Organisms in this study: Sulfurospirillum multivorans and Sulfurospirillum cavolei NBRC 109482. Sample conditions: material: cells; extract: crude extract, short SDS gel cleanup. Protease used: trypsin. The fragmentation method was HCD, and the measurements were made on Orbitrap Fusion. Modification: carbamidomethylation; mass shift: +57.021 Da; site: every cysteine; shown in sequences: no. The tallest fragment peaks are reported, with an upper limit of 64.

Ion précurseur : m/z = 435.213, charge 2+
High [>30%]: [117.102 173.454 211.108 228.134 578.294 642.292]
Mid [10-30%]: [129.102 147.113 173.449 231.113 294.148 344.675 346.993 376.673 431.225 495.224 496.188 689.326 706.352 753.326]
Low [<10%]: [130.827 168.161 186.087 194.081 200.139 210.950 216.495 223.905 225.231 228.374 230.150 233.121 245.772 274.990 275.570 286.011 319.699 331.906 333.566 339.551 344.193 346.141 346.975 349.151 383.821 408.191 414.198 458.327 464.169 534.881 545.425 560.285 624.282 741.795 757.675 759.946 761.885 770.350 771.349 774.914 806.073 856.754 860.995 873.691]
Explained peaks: y(1) (147.113); y(2) (294.148); y(3) (408.191); y(4) (495.224); y(5) (642.292); y(6) (770.350); b(2) (228.134); y(1)-H2O (129.102); y(2)-CH4SO (230.150); y(3)-CH4SO (344.193); y(4)-CH4SO (431.225); y(5)-CH4SO (578.294); y(5)-H2O (624.282); y(6)-CH4SO (706.352); y(6)-NH3 (753.326); y(6)-H2O++ (376.673); b(2)-NH3 (211.108); a(2) (200.139); internal FSN (349.151); internal FSNM(ox) (496.188)
Rank 1: VQFSNM(ox)K 0.99
PTMs: oxidation on M6
Formula: C37H60N10O12S
Share of listed intensity explained: 48%
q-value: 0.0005
Taxon: Sulfurospirillum multivorans
Order not shown by the fragments: none